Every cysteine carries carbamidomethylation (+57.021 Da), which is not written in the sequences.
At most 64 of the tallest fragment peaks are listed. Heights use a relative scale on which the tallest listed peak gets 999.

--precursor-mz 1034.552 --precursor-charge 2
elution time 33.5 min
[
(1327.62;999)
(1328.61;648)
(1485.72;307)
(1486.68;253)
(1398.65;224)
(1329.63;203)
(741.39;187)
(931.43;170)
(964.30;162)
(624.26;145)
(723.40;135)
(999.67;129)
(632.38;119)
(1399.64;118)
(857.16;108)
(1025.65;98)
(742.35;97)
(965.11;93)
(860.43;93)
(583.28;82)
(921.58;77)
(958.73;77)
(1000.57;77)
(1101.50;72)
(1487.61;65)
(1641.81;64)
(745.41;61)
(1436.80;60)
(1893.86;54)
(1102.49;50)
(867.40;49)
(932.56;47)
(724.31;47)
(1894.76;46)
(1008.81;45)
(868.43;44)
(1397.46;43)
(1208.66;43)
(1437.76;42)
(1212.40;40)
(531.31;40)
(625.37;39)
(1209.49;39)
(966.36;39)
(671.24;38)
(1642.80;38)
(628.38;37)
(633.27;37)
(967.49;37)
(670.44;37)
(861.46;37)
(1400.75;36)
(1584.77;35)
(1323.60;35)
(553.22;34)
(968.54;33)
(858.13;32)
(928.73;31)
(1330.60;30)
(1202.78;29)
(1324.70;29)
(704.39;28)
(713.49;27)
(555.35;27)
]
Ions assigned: 531.31 is y4; 632.38 is y5; 745.41 is y6; 860.43 is y7; 931.43 is y8; 1101.50 is y10; 1327.62 is y12; 1398.65 is y13; 1485.72 is y14; 1584.77 is y15; 1641.81 is y16; 857.16 is y17++; 921.58 is y18++; 583.28 is b6; 670.44 is b7; 741.39 is b8; 967.49 is b10; 1208.66 is b13; 1323.60 is b14; 1436.80 is b15; 1893.86 is b19; 723.40 is b8-H2O; 555.35 is a6; 713.49 is a8; 1025.65 is prec-H2O++; 633.27 is y5 13C; 742.35 is b8 13C; 861.46 is y7 13C; 932.56 is y8 13C; 1102.49 is y10 13C; 1209.49 is b13 13C; 1324.70 is b14 13C; 1328.61 is y12 13C; 1399.64 is y13 13C; 1437.76 is b15 13C; 1486.68 is y14 13C; 1642.80 is y16 13C; 1894.76 is b19 13C
Call: IIEAGVSAPEGLADITEQVR (99%)
Modified residues: none
Elemental formula: C89H150N24O32
Calculated monoisotopic mass: 2067.0848 Da
Share of listed intensity explained: 74%
Bond coverage: 14 of 19
Neutral mass: 2067.089 Da

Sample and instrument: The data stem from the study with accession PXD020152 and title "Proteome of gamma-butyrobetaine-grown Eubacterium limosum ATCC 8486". The sample is from Eubacterium limosum. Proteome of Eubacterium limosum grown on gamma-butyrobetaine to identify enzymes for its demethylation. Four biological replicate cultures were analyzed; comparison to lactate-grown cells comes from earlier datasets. Sample details: strain: ATCC 8486; genome: CP019962.1; material: cells; treatment: gamma-butyrobetaine as growth substrate; dose: 50 mM; medium: defined anaerobic low salt medium. Proteins were digested with trypsin. Note that the instrument was Orbitrap Fusion. Fragments were measured at unit resolution, so match them within 0.5 m/z.